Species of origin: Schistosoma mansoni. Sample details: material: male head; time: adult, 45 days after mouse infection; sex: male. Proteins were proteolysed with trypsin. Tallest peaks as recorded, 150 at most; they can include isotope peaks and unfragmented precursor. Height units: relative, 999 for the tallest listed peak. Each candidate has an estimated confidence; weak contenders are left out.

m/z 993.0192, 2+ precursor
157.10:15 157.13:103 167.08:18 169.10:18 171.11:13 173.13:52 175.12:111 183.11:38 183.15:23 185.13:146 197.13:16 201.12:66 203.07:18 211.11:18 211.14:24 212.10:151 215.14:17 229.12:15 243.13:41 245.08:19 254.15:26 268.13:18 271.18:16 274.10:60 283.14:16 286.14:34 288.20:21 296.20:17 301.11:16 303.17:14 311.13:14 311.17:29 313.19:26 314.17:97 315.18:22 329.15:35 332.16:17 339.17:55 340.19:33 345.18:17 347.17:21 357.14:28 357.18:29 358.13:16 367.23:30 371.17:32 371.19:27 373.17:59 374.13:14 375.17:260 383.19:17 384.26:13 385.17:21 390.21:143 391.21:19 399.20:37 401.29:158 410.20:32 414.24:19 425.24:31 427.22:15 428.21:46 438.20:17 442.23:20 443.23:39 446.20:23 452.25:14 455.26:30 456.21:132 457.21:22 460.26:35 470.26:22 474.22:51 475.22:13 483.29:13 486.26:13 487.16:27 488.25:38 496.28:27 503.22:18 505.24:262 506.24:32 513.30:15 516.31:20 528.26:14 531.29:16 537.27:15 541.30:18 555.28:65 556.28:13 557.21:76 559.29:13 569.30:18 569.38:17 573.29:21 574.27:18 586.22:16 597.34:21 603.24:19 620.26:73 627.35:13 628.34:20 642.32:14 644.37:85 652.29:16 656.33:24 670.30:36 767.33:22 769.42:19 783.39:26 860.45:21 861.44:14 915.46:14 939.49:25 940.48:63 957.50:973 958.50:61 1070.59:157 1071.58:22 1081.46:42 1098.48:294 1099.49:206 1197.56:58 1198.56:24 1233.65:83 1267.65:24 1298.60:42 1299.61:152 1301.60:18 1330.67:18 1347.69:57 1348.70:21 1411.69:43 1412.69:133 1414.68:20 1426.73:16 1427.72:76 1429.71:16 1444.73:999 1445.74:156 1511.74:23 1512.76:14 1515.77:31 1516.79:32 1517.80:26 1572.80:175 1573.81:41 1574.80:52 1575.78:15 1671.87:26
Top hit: ALEVGAPNYIPSEQDILR
Conf.: high, 99%
Modified residues: none
Formula: C88H141N23O29
Monoisotopic mass: 1984.0266 Da
Error: -1.4 ppm
Cleavages seen: 15 of 17
Precursor neutral mass: 1984.024 Da
Interpreted peaks: [(1444.73, "y12"), (957.50, "y8"), (375.17, "internal PNY"), (1572.80, "y14"), (401.29, "y3"), (1070.59, "y9"), (1445.74, "y12 iso1"), (212.10, "internal PN"), (185.13, "b2"), (175.12, "y1"), (157.13, "a2"), (314.17, "b3"), (644.37, "y5"), (1233.65, "y10"), (1427.72, "y12-NH3"), (201.12, "internal EV-CO"), (940.48, "y8-NH3"), (958.50, "y8 iso1"), (1347.69, "y11"), (1574.80, "y14 iso2"), (1573.81, "y14 iso1"), (243.13, "internal LE"), (286.14, "internal EVG"), (1515.77, "y13"), (357.18, "internal QDI"), (1671.87, "y15"), (939.49, "y8-H2O"), (211.14, "internal IP"), (183.15, "internal IP-CO"), (446.20, "internal APNY"), (1071.58, "y9 iso1"), (470.26, "b5"), (315.18, "b3 iso1"), (1348.70, "y11 iso1"), (288.20, "y2"), (860.45, "y7"), (516.31, "y4"), (268.13, "internal EVG-H2O"), (211.11, "internal EV-H2O"), (541.30, "b6"), (169.10, "internal AP"), (1330.67, "y11-NH3"), (215.14, "internal LE-CO"), (271.18, "y2-NH3"), (283.14, "internal APN"), (1426.73, "y12-H2O"), (427.22, "internal IPSE"), (513.30, "a6"), (157.10, "internal VG"), (229.12, "internal EV"), (452.25, "b5-H2O"), (915.46, "b9"), (627.35, "y5-NH3"), (384.26, "y3-NH3")]